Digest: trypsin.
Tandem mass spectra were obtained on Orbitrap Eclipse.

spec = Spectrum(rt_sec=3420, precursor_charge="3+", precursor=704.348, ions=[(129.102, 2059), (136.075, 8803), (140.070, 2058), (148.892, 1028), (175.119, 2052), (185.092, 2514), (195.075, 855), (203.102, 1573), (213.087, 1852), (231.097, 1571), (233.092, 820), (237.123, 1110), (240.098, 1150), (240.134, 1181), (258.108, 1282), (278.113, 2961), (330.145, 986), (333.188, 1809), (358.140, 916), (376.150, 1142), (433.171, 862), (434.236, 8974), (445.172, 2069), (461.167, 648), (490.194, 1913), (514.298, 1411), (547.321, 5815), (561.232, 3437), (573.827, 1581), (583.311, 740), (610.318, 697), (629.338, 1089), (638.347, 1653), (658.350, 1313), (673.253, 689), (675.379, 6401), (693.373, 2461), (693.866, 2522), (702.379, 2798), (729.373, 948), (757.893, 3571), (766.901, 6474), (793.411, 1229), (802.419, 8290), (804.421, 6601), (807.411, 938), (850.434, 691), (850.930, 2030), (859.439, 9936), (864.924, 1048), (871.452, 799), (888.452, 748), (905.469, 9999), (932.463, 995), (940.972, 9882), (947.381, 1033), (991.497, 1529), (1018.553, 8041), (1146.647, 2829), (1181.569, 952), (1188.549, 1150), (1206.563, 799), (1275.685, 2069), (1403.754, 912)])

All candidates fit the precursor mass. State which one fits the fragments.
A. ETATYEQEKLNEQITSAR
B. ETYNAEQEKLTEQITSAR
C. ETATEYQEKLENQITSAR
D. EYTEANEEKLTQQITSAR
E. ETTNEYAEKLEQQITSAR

Answer: B, ETYNAEQEKLTEQITSAR.

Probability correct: 99%
Assignments: 175.119 -> y1 +R | 333.188 -> y3 +SA | 434.236 -> y4 +T | 547.321 -> y5 +I | 675.379 -> y6 +Q | 804.421 -> y7 +E | 905.469 -> y8 +T | 1018.553 -> y9 +L | 1146.647 -> y10 +K | 573.827 -> y10(2+) | 1275.685 -> y11 +E | 638.347 -> y11(2+) | 1403.754 -> y12 +Q | 702.379 -> y12(2+) | 766.901 -> y13(2+) +E | 802.419 -> y14(2+) +A | 859.439 -> y15(2+) +N | 940.972 -> y16(2+) +Y | 991.497 -> y17(2+) +T | 231.097 -> b2 +ET | 1206.563 -> b10 | 658.350 -> y6-NH3 | 629.338 -> y11-H2O(2+) | 693.373 -> y12-H2O(2+) | 693.866 -> y12-NH3(2+) | 757.893 -> y13-H2O(2+) | 793.411 -> y14-H2O(2+) | 850.434 -> y15-H2O(2+) | 850.930 -> y15-NH3(2+) | 932.463 -> y16-NH3(2+) | 213.087 -> b2-H2O | 376.150 -> b3-H2O | 490.194 -> b4-H2O | 561.232 -> b5-H2O | 947.381 -> b8-H2O | 1188.549 -> b10-H2O | 203.102 -> a2 | 240.098 -> int EQ-H2O | 258.108 -> int EQ | 278.113 -> int YN | 136.075 -> Y immonium